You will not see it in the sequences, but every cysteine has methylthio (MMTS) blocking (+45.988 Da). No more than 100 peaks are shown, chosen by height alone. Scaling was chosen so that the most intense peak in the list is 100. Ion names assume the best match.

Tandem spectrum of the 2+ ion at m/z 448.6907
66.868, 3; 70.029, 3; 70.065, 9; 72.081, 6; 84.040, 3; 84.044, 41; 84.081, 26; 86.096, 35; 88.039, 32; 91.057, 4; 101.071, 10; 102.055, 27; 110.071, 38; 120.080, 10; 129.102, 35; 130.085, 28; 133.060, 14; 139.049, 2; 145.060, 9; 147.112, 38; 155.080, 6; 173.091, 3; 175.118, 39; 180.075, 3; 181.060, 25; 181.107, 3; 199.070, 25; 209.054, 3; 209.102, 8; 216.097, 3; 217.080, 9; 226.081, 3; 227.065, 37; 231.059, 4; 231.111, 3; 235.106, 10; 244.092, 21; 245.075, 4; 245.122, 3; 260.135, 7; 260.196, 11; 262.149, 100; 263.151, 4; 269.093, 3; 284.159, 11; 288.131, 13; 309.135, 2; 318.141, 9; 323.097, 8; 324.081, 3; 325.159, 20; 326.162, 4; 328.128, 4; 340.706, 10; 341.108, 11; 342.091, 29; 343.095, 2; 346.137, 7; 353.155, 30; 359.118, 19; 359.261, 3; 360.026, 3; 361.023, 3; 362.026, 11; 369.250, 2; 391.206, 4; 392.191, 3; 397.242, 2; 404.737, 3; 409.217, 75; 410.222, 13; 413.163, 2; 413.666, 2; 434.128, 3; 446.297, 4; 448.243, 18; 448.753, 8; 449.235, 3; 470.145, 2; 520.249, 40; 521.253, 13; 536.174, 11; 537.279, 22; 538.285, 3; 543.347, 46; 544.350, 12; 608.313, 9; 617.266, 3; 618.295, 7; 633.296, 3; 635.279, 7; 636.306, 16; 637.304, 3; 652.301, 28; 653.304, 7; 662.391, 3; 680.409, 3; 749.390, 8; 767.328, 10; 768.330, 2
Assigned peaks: 175.118: y1; 262.149: y2; 409.217: y3; 537.279: y4; 652.301: y5; 767.328: y6; 245.075: b2; 245.122: y2-NH3; 391.206: y3-H2O; 392.191: y3-NH3; 520.249: y4-NH3; 260.135: y4-H2O++; 635.279: y5-NH3; 318.141: y5-NH3++; 227.065: b2-H2O; 342.091: b3-H2O; 470.145: b4-H2O; 102.055: a1; 217.080: a2; 359.118: int. DDQ; 84.044: imm(E-H2O); 88.039: imm(D); 101.071: imm(Q); 120.080: imm(F); 263.151: y2 13C; 343.095: b3-H2O 13C; 410.222: y3 13C; 521.253: y4-NH3 13C; 538.285: y4 13C; 653.304: y5 13C; 768.330: y6 13C
Proposed peptide: EDDQFSR
Assignment confidence: secure, 99%
Runners-up: none close
Modifications: none; Formula: C36H53N11O16; Monoisotopic mass: 895.3672 Da; Share of listed intensity explained: 47%; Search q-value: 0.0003; Order not shown by the fragments: none
Likely co-fragmented peptide: SGAHPSVLK (2+), giving 145.060: b2; 147.112: y1; 216.097: b3; 260.196: y2; 353.155: b4; 359.261: y3; 446.297: y4; 543.347: y5; 636.306: b7; 680.409: y6; 749.390: b8

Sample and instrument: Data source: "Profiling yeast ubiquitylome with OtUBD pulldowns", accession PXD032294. In terms of species, the sample is from Saccharomyces cerevisiae. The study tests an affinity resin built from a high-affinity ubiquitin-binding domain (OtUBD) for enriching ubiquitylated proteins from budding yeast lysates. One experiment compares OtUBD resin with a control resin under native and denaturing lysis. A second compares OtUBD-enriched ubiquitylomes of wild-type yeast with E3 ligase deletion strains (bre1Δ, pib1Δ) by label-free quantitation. Protease for the digest: trypsin. MS instrument: Q Exactive.